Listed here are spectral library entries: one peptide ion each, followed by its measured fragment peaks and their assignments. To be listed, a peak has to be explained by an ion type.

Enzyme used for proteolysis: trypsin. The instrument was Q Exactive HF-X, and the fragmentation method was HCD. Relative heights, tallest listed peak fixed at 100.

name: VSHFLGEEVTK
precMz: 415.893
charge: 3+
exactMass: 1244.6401
m_z: [102.057,110.073,120.083,129.104,130.088,147.115,248.164,300.160,324.172,347.235,471.243,476.278,573.803,605.321,662.345,922.499]
h: [13,11,25,63,49,100,24,10,9,11,6,11,11,14,19,12]
label: ["imm. E","imm. H","imm. F","y(1)-H2O+","y(1)-NH3+","y(1)+","y(2)+","internal LGE","b(3)+","y(3)+","b(4)+","y(4)+","y(10)++","y(5)+","y(6)+","y(8)+"]
Probability correct: 99%